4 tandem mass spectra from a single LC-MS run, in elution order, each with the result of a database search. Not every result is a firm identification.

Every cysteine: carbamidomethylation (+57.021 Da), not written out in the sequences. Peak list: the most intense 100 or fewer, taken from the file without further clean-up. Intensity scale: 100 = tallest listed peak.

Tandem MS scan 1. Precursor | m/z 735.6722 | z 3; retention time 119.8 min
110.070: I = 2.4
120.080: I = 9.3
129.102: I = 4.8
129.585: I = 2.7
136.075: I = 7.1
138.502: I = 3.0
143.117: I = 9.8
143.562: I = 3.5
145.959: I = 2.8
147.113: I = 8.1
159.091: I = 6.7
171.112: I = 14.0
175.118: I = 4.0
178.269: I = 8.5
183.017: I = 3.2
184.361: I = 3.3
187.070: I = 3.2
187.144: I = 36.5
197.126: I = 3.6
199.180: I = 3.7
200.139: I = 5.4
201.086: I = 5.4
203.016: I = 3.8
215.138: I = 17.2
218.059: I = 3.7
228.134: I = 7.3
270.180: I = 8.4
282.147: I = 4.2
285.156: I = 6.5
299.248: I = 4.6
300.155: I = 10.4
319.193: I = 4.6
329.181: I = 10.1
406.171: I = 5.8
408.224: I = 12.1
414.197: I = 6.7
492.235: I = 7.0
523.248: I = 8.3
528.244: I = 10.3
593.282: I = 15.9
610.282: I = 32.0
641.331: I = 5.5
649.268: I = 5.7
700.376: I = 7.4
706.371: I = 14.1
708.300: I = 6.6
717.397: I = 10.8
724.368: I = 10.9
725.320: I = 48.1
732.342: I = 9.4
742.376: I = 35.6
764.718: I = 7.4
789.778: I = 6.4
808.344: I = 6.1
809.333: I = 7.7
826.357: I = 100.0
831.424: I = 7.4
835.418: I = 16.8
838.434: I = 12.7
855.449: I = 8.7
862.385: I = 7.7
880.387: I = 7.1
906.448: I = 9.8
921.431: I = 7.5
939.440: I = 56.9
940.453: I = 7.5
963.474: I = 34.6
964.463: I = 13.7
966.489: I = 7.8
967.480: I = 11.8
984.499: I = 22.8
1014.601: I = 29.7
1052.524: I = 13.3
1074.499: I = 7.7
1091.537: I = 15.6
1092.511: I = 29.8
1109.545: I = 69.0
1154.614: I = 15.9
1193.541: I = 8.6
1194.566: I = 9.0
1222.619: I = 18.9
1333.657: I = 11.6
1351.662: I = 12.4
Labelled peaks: 175.118: y1; 492.235: y3; 593.282: y4; 706.371: y5; 835.418: y6; 906.448: y7; 963.474: y8; 1092.511: y9; 1193.541: y10; 880.387: b8; 1074.499: y9-H2O; 406.171: b3-NH3; 649.268: b6-NH3; 862.385: b8-H2O; 120.080: Imm-F; 159.091: Imm-W
Top candidate: QFFGDAVDMTEGAELTWMR at M+1 0.90
Modified residues: none
Calculated mass: 2202.9714 Da
Backbone bonds with an ion: 10 of 18

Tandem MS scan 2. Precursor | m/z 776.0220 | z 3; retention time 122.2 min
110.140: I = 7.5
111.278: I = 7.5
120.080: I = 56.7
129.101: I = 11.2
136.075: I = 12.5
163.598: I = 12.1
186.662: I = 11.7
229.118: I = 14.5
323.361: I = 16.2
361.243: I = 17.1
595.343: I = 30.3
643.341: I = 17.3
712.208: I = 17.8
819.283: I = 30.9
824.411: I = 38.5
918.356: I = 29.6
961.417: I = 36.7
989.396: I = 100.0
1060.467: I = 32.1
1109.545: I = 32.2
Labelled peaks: 361.243: y3; 595.343: y5; 824.411: y7; 1109.545: y10; 819.283: b7; 918.356: b8; 989.396: b9; 129.101: y1-H2O; 229.118: int. VE; 120.080: Imm-F
Top candidate: GSFDQFDVAVEGDINDFSTLK plus a sodium ion in place of a proton (+21.982 Da), site not determined 0.40; or something else 0.60

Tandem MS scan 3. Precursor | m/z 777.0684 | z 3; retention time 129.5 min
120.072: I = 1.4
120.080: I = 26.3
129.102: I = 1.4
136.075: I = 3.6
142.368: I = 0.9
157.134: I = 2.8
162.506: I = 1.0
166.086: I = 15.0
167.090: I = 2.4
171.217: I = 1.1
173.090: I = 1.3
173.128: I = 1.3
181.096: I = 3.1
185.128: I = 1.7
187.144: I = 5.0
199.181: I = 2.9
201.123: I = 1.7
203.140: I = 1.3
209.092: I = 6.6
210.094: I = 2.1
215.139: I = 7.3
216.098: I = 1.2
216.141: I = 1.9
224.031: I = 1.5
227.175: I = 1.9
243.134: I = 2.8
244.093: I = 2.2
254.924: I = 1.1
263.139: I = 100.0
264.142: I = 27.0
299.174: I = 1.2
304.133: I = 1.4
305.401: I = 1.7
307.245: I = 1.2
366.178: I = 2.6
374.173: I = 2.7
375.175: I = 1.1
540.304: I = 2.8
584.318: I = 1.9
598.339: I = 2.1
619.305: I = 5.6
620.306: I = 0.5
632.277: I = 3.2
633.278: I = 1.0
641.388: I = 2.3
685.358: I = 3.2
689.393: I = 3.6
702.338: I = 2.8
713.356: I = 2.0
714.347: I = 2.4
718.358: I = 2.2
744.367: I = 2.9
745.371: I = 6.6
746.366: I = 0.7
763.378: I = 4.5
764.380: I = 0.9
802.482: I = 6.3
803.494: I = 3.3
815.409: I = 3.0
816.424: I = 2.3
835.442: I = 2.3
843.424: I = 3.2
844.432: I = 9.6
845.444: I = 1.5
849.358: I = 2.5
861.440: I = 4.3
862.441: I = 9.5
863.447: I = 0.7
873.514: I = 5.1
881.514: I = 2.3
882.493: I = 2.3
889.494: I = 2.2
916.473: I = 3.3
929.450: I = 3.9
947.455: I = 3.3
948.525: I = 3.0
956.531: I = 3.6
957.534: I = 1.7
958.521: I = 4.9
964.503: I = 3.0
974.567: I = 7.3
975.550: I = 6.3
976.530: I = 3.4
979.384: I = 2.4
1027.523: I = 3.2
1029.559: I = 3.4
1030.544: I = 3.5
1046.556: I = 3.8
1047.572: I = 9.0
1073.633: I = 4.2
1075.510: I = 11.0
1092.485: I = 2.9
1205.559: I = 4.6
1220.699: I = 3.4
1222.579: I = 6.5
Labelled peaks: 689.393: y6; 802.482: y7; 873.514: y8; 974.567: y9; 1073.633: y10; 1220.699: y11; 632.277: b6; 1092.485: b11-NH3; 120.080: Imm-F; 136.075: Imm-Y; 633.278: b6 iso1
Top candidate: M[Oxidation]ANDAIVAGSYFVTALQTVVSR 0.85; or something else 0.15
Modified residues: oxidation on M1
Calculated mass: 2328.1784 Da
Backbone bonds with an ion: 7 of 21

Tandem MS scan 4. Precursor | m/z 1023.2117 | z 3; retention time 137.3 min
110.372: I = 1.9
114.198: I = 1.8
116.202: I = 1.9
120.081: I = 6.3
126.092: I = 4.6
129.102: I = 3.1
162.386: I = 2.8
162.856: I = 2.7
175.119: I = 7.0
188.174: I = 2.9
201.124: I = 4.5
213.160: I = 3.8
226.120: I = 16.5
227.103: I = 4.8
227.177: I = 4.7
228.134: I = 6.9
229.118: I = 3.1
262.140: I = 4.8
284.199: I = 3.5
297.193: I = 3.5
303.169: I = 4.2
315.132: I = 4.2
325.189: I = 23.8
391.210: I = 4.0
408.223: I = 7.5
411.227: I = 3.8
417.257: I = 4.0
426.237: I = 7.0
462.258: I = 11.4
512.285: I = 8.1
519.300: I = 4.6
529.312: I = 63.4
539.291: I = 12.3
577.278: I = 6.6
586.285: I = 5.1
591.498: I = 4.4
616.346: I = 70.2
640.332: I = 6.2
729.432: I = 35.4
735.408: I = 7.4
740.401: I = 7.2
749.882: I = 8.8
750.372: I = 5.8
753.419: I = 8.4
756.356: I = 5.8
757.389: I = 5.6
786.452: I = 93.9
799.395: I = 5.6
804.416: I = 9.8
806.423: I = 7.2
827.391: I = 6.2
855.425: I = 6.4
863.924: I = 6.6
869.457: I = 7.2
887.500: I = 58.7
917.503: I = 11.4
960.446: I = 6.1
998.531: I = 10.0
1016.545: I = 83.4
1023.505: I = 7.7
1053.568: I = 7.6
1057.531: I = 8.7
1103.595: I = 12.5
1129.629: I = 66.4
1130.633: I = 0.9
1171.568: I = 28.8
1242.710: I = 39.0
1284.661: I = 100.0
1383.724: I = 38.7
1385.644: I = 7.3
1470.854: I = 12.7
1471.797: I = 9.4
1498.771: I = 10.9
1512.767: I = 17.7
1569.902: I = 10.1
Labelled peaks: 175.119: y1; 529.312: y4; 616.346: y5; 729.432: y6; 786.452: y7; 887.500: y8; 1016.545: y9; 1129.629: y10; 1242.710: y11; 1569.902: y14; 539.291: b5; 640.332: b6; 753.419: b7; 512.285: y4-NH3; 998.531: y9-H2O; 735.408: b7-H2O; 201.124: int. VT; 213.160: int. IV; 226.120: int. PQ; 227.177: int. LI; 228.134: int. QV; 229.118: int. VE; 325.189: int. VPQ; 426.237: int. PQVT; 126.092: Imm-K(ac)-NH3; 1130.633: y10 iso1
Top candidate: DVPQVTLSNDTTNIVEVLIETGISPSK[Acetyl]R 0.90
Modified residues: acetylation on K27
Calculated mass: 3066.6085 Da
Backbone bonds with an ion: 13 of 27
Taxon: Staphylococcus aureus

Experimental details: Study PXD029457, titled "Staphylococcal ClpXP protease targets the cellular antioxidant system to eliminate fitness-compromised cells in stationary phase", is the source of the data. The sample under study is from Staphylococcus aureus. The proteins were cleaved with trypsin. Tandem mass spectra were obtained on Orbitrap Fusion Lumos.